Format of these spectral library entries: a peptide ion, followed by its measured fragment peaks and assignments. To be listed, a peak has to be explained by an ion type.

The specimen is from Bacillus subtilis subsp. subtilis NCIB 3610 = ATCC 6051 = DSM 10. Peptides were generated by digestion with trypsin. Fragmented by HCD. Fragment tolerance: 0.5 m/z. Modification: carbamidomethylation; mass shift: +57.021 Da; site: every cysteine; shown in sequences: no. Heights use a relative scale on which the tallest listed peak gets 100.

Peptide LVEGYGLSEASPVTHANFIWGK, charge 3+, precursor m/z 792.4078
<pre>
204.13, 61 y2
213.18, 84 b2
342.12, 13 b3
390.18, 100 y3
391.15, 25 y3 M+1
399.20, 13 b4
503.13, 19 y4
678.63, 13 y12++ or y19+++
714.44, 15 y13++ or b7-H2O
764.36, 21 y6
822.70, 53 y15++
907.54, 26 y17++
972.47, 25 y8
1073.47, 23 y9
</pre>
Assignment confidence: secure

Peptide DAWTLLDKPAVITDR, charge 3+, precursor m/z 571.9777
<pre>
373.07, 13 b3
386.36, 20 y7++
391.21, 17 y3
450.41, 21 y8++
456.07, 12 b4-H2O
474.17, 9 b4
504.40, 36 y4
507.90, 12 y9++
564.42, 33 y10++
569.20, 8 b5-H2O
603.22, 15 y5
620.99, 41 y11++
671.52, 72 y12++
674.23, 13 y6
764.58, 25 y13++
771.34, 100 y7
772.49, 25 y7 M+1
899.46, 10 y8
1014.50, 15 y9
1127.58, 7 y10
</pre>
Assignment confidence: secure

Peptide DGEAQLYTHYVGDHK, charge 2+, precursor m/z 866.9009
<pre>
266.16, 40 y2-H2O
274.08, 13 a3
284.19, 96 y2
302.10, 100 b3
355.08, 16 b4-H2O
373.06, 55 b4
438.18, 15 y4-H2O
456.09, 37 y4
483.22, 15 b5-H2O
501.11, 35 b5
537.33, 15 y5-H2O
555.11, 34 y5
614.17, 20 b6
700.29, 11 y6-H2O
716.33, 12 y12++ or b13-H2O++
718.37, 32 y6
777.28, 12 b7
855.27, 41 y7
856.35, 14 y7 M+1
938.44, 15 y8-H2O
956.40, 34 y8
1101.51, 13 y9-H2O
1119.42, 55 y9
1120.43, 22 y9 M+1
1178.39, 12 b10
</pre>
Assignment confidence: secure